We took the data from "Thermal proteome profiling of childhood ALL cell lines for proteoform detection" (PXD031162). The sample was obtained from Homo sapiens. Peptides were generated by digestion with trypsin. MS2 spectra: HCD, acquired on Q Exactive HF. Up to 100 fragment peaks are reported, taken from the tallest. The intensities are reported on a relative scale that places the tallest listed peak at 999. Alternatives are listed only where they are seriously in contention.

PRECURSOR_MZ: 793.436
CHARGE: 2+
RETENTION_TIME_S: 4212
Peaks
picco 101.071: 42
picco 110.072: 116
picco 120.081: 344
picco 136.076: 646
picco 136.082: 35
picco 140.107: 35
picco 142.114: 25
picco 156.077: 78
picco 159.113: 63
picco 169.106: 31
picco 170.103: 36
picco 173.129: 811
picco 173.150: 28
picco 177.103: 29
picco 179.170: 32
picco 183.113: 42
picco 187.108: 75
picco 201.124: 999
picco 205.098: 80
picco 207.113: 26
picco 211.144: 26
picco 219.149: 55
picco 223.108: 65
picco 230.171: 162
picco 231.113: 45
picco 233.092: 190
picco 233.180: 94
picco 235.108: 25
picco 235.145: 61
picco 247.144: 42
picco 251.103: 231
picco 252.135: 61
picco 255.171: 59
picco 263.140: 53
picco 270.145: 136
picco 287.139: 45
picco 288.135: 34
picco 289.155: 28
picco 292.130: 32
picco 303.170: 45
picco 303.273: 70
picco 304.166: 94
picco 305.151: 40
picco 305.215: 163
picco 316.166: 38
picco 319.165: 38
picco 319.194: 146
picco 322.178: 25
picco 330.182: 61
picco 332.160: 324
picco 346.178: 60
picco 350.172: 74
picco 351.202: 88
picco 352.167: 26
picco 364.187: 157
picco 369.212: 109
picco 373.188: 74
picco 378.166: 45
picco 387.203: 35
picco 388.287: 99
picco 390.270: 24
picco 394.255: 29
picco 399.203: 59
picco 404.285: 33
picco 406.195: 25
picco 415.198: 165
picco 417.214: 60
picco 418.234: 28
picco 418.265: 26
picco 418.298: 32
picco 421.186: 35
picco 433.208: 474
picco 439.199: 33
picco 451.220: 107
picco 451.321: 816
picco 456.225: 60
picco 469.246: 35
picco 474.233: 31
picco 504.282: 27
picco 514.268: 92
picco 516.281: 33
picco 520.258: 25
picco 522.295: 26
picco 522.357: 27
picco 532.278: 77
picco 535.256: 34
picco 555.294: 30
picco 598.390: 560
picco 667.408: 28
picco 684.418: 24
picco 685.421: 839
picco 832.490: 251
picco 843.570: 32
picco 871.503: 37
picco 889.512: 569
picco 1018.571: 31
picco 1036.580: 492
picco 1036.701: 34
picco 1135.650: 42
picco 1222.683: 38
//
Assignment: TVYSVFGFSFK(+304.21)
Match confidence: high
Cleavages seen: 9 of 10 | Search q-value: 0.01 | Protein match: Threonine--tRNA ligase 1, cytoplasmic (TARS1, P26639) | Location: 485-495 | Organism: Homo sapiens | Neutral mass: 1584.857 Da
Ions assigned: 120.081 (imm(F)), 136.076 (imm(Y)), 159.113 (internal SV-28), 173.129 (a2), 177.103 (internal FG-28), 183.113 (b2-18), 187.108 (internal SV), 201.124 (b2), 205.098 (internal FG), 207.113 (internal FS-28), 219.149 (internal VF-28), 223.108 (internal YS-28), 233.092 (internal YS-18), 235.108 (internal FS), 235.145 (internal VY-28), 247.144 (internal VF), 251.103 (internal YS), 263.140 (internal VY), 292.130 (internal GFS), 304.166 (internal VFG), 305.215 (intact tag), 332.160 (internal VYS-18), 346.178 (b3-18), 350.172 (internal VYS), 352.167 (internal FGF), 364.187 (b3), 433.208 (b4-18), 439.199 (internal FGFS), 451.220 (b4), 451.321 (y1), 532.278 (b5-18), 598.390 (y2), 667.408 (y3-18), 685.421 (y3), 832.490 (y4), 871.503 (y5-18), 889.512 (y5), 1018.571 (y6-18), 1036.580 (y6), 1135.650 (y7), 1222.683 (y8)